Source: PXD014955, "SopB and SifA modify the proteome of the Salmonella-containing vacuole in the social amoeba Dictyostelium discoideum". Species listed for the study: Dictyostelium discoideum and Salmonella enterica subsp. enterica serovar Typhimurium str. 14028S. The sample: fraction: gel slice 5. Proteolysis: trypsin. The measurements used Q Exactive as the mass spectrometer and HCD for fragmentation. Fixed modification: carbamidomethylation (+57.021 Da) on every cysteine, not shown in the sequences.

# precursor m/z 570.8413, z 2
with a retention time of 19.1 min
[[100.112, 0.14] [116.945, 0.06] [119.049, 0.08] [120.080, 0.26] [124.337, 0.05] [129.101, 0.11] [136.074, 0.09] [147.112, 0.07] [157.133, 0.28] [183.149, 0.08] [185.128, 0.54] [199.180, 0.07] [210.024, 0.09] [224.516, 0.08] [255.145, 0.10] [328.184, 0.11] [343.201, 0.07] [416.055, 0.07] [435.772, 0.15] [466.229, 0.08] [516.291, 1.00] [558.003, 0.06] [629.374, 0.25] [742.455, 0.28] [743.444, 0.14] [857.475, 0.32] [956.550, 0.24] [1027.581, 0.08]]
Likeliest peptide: LAVN(+0.98)LIPFPR (high)
Formula: C55H89N13O13
Calculated mass: 1139.6703 Da
Cleavages seen: 6 of 9
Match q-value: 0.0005
Taxon: Dictyostelium discoideum
Observed mass: 1139.668 Da
Order not fixed by the main ion series: P7-R10
Peak annotations:
516.291 y4
629.374 y5 +I
742.455 y6 +L
857.475 y7 +N(+0.98)
956.550 y8 +V
1027.581 y9 +A
185.128 b2 +LA
255.145 y2-NH3
157.133 a2
328.184 int(VN(+0.98)L)
120.080 Imm-F